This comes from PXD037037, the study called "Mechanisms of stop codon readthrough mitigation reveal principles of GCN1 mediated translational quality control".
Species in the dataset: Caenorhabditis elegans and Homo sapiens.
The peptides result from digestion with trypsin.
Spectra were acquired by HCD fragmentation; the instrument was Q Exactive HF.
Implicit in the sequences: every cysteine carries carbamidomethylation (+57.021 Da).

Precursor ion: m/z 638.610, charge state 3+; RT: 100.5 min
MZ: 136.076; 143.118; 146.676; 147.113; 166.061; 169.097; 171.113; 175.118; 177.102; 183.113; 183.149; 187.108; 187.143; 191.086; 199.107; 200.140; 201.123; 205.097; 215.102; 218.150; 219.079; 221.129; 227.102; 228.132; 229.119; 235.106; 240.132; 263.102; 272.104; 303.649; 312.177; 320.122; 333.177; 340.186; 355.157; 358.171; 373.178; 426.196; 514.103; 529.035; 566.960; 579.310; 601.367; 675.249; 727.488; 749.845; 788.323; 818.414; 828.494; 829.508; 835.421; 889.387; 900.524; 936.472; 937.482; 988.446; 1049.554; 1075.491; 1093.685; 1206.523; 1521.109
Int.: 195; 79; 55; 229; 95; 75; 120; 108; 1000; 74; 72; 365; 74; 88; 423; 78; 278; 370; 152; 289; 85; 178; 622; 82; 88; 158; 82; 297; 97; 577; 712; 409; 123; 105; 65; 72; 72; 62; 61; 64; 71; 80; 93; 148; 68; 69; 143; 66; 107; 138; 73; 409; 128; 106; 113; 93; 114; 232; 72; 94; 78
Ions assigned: none
Candidates, best first: none found
Neutral mass: 1912.808 Da